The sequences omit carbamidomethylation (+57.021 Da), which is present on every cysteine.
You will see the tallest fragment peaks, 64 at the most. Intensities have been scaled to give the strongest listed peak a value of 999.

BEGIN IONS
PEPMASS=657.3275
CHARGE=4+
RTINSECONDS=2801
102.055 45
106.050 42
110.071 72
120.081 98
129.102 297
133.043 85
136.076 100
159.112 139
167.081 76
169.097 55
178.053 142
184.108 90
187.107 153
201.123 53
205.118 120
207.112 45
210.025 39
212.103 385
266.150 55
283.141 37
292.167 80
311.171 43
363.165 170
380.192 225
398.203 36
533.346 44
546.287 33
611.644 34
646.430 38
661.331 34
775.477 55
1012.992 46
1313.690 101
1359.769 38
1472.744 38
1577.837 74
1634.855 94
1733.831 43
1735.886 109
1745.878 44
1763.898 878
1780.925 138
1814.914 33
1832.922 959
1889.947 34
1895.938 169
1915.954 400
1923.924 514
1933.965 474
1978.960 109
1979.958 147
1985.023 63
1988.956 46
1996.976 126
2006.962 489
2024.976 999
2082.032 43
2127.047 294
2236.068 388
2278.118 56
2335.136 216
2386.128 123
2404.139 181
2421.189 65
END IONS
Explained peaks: 106.050 = y(1) +S, 205.118 = y(2) +V, 292.167 = b(2) +YK, 533.346 = b(4) +KL, 646.430 = b(5) +L, 775.477 = b(6) +E, 1359.769 = b(11), 1577.837 = b(13) +MS, 1634.855 = b(14) +G, 1763.898 = b(15) +E, 1923.924 = b(16) +C, 2024.976 = b(17) +T, 1012.992 = b(17)^2, 2236.068 = b(19) +PN, 2335.136 = b(20) +V, 187.107 = y(2)-H2O, 1745.878 = b(15)-H2O, 2006.962 = b(17)-H2O, 2404.139 = b(21)-H2O, 1895.938 = a(16), 1996.976 = a(17), 184.108 = int. PN-CO, 212.103 = int. PN, 311.171 = int. PNV, 398.203 = int. PNVS, 102.055 = Imm-E, 133.043 = Imm-C(cam), 136.076 = Imm-Y
ID: YKKLLEGEEIRMSGECTPNVSVS
Posterior probability: 99%
Modifications: only the fixed ones | Calculated mass: 2625.2778 Da | Precursor error: +1.2 ppm | Explained intensity: 53% | Bonds covered: 14 of 22 | Protein: Keratin, type II cytoskeletal 1 (Krt1, P04104) | Organism: Mus musculus | Observed mass: 2625.281 Da | Residues the ladder does not order: Y1-K2, K3-L4, G7-R11, M12-S13, P18-N19

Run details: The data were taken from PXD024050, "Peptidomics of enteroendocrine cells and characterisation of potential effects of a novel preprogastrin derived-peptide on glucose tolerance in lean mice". The biological source of the sample is Mus musculus. Digestion enzyme: none used. The measurements were made on Q Exactive.